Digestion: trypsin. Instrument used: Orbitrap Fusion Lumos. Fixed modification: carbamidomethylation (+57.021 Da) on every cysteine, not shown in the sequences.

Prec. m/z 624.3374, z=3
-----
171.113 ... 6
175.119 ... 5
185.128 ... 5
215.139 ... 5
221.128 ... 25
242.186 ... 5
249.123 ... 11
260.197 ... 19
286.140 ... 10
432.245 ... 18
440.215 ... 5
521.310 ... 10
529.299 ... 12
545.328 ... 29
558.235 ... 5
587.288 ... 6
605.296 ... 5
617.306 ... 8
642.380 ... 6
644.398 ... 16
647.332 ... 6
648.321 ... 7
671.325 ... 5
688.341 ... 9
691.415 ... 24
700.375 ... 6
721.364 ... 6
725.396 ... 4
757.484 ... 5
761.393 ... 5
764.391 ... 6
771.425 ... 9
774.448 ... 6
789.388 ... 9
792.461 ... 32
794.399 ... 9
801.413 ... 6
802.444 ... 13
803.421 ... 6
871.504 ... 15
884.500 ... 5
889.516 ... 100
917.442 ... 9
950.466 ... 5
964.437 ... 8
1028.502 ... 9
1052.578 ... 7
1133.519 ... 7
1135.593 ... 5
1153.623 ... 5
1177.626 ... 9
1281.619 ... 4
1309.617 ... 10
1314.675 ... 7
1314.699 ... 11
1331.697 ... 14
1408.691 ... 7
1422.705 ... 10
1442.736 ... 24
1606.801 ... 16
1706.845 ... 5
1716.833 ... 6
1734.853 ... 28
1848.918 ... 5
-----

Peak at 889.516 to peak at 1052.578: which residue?
Here the gap is 163.062, a match for tyrosine (Y) with its residue mass of 163.063.

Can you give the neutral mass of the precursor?
With 1.00728 as the proton mass, (m/z − 1.00728) × 3 = 1869.990 Da.

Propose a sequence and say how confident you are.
{"TFLDAGLTYPTGLGFGLK": 0.99}

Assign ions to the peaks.
889.516 (y9), 792.461 (y8), 221.128 (a2), 691.415 (y7), 260.197 (y2), 871.504 (y9-H2O), 249.123 (b2), 521.310 (y5), 1052.578 (y10), 801.413 (b8-H2O), 171.113 (int. GL), 587.288 (b6-H2O), 774.448 (y8-H2O), 605.296 (b6), 242.186 (y2-H2O), 1153.623 (y11), 215.139 (int. LT)

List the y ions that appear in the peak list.
y2, y5, y7, y8, y9, y10 and y11.

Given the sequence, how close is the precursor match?
The calculated value is m/z 624.3365, and the resulting error is +1.5 ppm.

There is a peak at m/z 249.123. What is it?
The ion b2 gives the peak at m/z 249.123; it corresponds to the first 2 residues (TF), charge 1+.

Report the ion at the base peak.
Peak m/z 889.516 -> y9: the last 9 residues (PTGLGFGLK), charge 1+.